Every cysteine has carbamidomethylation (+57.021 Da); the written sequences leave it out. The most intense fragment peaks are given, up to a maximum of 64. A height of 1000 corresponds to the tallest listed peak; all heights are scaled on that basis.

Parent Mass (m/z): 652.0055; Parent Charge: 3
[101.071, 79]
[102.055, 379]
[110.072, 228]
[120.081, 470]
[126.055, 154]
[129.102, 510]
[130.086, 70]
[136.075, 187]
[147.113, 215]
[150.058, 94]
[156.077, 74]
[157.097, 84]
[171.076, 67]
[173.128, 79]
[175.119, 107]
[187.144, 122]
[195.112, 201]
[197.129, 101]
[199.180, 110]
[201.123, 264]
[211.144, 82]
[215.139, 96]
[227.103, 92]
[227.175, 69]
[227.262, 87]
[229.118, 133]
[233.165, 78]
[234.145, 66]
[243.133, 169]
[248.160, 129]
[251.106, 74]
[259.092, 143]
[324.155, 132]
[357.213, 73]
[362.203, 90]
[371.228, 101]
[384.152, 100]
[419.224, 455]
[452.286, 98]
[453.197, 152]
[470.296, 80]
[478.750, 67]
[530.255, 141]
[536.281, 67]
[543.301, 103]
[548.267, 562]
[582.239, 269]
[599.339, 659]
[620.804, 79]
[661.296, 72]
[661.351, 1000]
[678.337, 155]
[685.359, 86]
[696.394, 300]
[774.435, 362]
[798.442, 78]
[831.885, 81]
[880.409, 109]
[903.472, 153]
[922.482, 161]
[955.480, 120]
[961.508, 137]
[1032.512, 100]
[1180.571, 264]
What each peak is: y(1) +K = 147.113; y(2) +T = 248.160; y(3) +N = 362.203; y(4) +G = 419.224; y(5) +E = 548.267; y(6) +I = 661.351; y(7) +I = 774.435; y(8) +E = 903.472; y(9) +E = 1032.512; y(12)^2 +PPE = 678.337; b(2) +DL = 229.118; b(3) +K = 357.213; b(4) +L = 470.296; b(5) +E = 599.339; b(6) +P = 696.394; b(8) +PE = 922.482; b(10) +EE = 1180.571; y(1)-H2O = 129.102; y(1)-NH3 = 130.086; y(5)-H2O = 530.255; y(11)-H2O^2 = 620.804; b(4)-H2O = 452.286; a(2) = 201.123; PP internal = 195.112; II-CO internal = 199.180; LE-CO internal = 215.139; EP internal = 227.103; II internal = 227.175; LE internal = 243.133; EE internal = 259.092; EPP internal = 324.155; KLE internal = 371.228; EPPE internal = 453.197; PPEEE internal = 582.239; Imm-E = 102.055
Potential peptides:
1. DLKLEPPEEEIIEGNTK [0.99]
Monoisotopic mass: 1952.9943 Da; Mass error: +0.2 ppm; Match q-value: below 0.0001; Taxon: Homo sapiens

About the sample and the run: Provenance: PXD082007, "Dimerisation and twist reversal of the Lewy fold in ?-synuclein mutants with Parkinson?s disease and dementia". organism=Homo sapiens. Sample details: material: brain; extract: sarkosyl-insoluble fraction; clinical group: Parkinson's disease; method: label-free LC-MS/MS, Q Exactive Plus. The peptides result from digestion with trypsin. How were the ions fragmented? By HCD.